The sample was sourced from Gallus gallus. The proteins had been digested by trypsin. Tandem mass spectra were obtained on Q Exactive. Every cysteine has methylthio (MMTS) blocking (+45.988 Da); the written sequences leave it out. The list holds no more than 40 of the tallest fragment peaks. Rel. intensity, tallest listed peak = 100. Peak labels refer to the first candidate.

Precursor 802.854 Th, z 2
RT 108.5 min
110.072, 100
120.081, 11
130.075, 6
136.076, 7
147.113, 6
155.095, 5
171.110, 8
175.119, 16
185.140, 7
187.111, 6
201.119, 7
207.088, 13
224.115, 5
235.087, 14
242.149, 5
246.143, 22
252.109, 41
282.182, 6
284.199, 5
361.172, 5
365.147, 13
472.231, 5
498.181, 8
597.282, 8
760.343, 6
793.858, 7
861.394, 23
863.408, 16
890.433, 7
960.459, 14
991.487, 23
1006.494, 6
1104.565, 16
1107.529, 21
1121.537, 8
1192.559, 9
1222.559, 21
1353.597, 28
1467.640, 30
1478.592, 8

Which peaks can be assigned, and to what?
175.119 is y1 +R, 597.282 is y5, 760.343 is y6 +Y, 861.394 is y7 +T, 960.459 is y8 +V, 1107.529 is y9 +F, 1222.559 is y10 +D, 1353.597 is y11 +M, 1467.640 is y12 +N, 252.109 is b2 +HN, 498.181 is b4 +MD, 224.115 is a2, 110.072 is imm(H), 120.081 is imm(F), 136.076 is imm(Y)

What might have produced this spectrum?
- HNMDFVTYGMFSR [0.99]